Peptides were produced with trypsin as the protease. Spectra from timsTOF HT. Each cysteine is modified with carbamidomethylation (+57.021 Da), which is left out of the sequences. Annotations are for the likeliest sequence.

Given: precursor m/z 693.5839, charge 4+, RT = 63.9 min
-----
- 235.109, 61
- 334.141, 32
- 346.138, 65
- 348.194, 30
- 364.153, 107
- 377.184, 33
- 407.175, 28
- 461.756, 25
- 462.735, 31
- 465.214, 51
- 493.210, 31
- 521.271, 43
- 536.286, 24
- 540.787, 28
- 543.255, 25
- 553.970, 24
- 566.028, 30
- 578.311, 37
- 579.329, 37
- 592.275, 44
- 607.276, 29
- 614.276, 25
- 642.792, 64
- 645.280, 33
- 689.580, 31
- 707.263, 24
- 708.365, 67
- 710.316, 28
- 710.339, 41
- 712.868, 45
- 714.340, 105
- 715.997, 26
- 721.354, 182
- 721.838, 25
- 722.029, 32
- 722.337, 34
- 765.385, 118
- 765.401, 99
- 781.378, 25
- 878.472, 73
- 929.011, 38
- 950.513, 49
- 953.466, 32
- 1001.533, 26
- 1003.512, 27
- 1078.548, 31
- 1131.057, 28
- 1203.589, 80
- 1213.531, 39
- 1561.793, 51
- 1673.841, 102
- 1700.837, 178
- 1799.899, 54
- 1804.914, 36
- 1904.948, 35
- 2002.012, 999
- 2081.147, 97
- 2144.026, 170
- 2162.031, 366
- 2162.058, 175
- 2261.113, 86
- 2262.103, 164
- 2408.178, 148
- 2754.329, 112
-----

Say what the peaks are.
2002.012  y(17)
2162.031  y(18)
721.354  y(18)+++
2144.026  y(18)-H2O
2262.103  y(19) 13C
2408.178  y(20)
765.385  y(6)
364.153  b(3)
2261.113  y(19)
878.472  y(7)
708.365  y(5)
346.138  b(3)-H2O
235.109  a(2)
1561.793  y(13)
712.868  y(12)++
592.275  b(5)-H2O
521.271  y(13)+++
579.329  y(4)
1904.948  y(16)
334.141  GEF internal
493.210  b(4)-H2O
1078.548  y(9)
348.194  TFV internal
1131.057  y(19)++
407.175  FVC internal
781.378  y(13)++

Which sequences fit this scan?
1) DFTFVCPTELHAFQEALGEFEKR (0.99)